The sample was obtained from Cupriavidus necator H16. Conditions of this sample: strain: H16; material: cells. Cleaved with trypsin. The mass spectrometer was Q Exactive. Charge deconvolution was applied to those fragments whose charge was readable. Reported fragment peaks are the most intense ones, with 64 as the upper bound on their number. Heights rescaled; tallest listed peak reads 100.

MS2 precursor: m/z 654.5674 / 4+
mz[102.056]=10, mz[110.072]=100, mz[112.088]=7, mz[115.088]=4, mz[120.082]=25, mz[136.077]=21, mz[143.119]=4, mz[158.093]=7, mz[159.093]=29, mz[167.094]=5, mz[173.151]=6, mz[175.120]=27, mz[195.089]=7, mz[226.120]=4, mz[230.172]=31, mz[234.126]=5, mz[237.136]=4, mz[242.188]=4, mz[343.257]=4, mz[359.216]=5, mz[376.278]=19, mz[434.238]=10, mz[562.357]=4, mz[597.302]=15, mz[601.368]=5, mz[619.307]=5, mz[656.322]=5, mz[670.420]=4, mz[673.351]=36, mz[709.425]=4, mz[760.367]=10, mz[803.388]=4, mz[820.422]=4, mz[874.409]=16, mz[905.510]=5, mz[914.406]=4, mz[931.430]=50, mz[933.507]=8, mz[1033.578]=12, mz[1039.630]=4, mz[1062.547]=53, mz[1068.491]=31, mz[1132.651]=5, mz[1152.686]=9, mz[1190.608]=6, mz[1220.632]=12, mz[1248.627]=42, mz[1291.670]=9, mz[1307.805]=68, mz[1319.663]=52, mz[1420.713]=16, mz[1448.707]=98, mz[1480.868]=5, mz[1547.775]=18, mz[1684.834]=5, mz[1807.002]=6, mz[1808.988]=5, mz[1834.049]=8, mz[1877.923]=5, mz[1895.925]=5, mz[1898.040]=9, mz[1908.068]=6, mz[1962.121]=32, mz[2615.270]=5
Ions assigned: immonium H 110.072, b10 1448.707, b7 1062.547, b9 1319.663, y8 931.430, b8 1248.627, b4 673.351, y9 1068.491, cleaved tag 230.172, immonium W 159.093, y1 175.120, immonium F 120.082, immonium Y 136.077, b11 1547.775, a10 1420.713, y7 874.409, y5 597.302, a8 1220.632, immonium E 102.056, y4 434.238, y6 760.367, a9 1291.670, b6 933.507, immonium R-NH3 112.088, internal HG 195.089, y1-NH3 158.093, b12 1684.834, internal HG-CO 167.094, b4-NH3 656.322, prec 2615.270, b14(3+) 619.307, a6 905.510, internal VH 237.136, b5 820.422, b5-NH3 803.388, y8-NH3 914.406
Putative peptide: (+229.16)-DRGDFLEWAEVHGNYYATSR, 0.99
Modifications: a TMT 6/10/11-plex tag on the N-terminus
Theoretical neutral mass: 2614.2404 Da
Precursor error: +0.1 ppm
Cleavages seen: 14 of 19
Protein: Guanylate kinase (gmk, Q0KD23)
Protein positions: 80-99
Protein's organism: Cupriavidus necator
Neutral mass: 2614.240 Da
Order not fixed by the main ion series: D1-D4, A17-S19